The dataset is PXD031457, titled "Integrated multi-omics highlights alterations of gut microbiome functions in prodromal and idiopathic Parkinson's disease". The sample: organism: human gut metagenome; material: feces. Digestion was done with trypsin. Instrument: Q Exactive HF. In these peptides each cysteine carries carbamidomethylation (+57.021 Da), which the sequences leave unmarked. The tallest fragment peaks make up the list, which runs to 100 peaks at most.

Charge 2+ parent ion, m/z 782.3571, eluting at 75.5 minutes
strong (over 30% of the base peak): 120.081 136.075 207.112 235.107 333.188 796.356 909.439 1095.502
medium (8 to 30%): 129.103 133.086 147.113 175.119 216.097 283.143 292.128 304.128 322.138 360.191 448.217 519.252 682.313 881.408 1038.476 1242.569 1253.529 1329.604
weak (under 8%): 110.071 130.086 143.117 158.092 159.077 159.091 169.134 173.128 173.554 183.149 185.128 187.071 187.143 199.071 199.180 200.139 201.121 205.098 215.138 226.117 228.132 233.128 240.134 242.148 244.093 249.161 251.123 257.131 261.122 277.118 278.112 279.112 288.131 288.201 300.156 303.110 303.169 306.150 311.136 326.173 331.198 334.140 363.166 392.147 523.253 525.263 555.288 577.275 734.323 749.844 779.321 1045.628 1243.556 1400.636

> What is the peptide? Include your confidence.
{"YASFGELNYADASR": 0.99}

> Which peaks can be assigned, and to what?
[(120.081, "Imm-F"), (136.075, "Imm-Y"), (158.092, "y1-NH3"), (159.077, "int(AS)"), (175.119, "y1"), (187.071, "int(GE)"), (200.139, "int(LN-CO)"), (205.098, "int(FG)"), (207.112, "a2"), (228.132, "int(LN)"), (235.107, "b2"), (278.112, "int(NY)"), (292.128, "int(SFG)"), (300.156, "int(GEL)"), (304.128, "b3-H2O"), (322.138, "b3"), (333.188, "y3"), (334.140, "int(FGE)"), (363.166, "int(ASFG)"), (448.217, "y4"), (519.252, "y5"), (682.313, "y6"), (779.321, "y7-NH3"), (796.356, "y7"), (909.439, "y8"), (1038.476, "y9"), (1095.502, "y10"), (1242.569, "y11"), (1243.556, "y11+i"), (1329.604, "y12"), (1400.636, "y13")]

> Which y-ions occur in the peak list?
y1, y3, y4, y5, y6, y7, y8, y9, y10, y11, y12 and y13.

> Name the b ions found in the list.
b2 and b3.

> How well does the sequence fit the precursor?
The error is -0.3 ppm relative to the theoretical m/z of 782.3573.